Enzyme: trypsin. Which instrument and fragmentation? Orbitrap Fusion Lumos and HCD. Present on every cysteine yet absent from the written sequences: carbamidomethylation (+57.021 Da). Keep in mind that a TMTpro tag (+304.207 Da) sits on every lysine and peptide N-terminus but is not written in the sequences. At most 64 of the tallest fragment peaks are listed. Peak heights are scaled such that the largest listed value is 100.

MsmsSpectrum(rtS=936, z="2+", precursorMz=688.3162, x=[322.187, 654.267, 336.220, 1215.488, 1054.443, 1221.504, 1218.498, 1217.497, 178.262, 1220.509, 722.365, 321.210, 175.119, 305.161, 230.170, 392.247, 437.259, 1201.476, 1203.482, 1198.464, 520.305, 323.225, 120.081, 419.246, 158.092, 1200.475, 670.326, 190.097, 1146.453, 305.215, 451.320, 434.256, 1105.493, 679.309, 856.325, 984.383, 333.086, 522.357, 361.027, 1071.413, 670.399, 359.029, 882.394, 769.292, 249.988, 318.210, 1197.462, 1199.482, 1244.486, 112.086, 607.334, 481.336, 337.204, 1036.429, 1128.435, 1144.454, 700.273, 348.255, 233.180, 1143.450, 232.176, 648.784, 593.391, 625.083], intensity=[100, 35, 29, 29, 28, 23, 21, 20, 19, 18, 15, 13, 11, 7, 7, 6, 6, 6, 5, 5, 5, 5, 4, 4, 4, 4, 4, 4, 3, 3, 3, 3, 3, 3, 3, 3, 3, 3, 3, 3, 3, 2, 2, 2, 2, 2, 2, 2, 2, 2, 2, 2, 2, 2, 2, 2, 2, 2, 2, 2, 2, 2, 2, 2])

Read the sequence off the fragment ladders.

For precursor m/z 688.3162 and charge 2+: neutral mass 1374.618 Da.

y series, read from the C-terminus, starting from water plus a proton (19.018):
y1 175.119: +156.101 = R
y2 322.187: +147.068 = F
y ion 654.267: +332.080 = a gap, not read here
y ion 769.292: +115.025 = D
y ion 856.325: +87.033 = S
y ion 984.383: +128.058 = Q
From the last y ion up to MH+: 391.24 = S with the terminal +304.21

b ladder from the N-terminus, baseline proton = 1.007:
b1 392.247: +391.240 = S with the terminal +304.21
b2 520.305: +128.058 = Q
b3 607.334: +87.029 = S
b4 722.365: +115.031 = D
b5 882.394: +160.029 = C(+57.02)
b7 1054.443: +172.049 = a gap that could be D + G
(MH+ - H2O) less the final b ion: 303.17 = a gap that could be F + R

Reading, N- to C-terminus: SQSDC<gap 172.049>FR (unresolved stretches are given as masses).

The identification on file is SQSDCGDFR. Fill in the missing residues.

172.049 = GD (calculated 172.048)
Total: 1374.616 Da calculated, 1374.618 Da from the precursor.

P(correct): 0.99
Matched peaks:
112.086 imm R-NH3
120.081 imm F
158.092 y1-NH3
175.119 y1
305.161 y2-NH3
305.215 intact tag
322.187 y2
333.086 int DCG
392.247 b1
520.305 b2
607.334 b3
654.267 y5
679.309 parent-H2O 2+
722.365 b4
769.292 y6
856.325 y7
882.394 b5
984.383 y8
1036.429 b7-H2O
1054.443 b7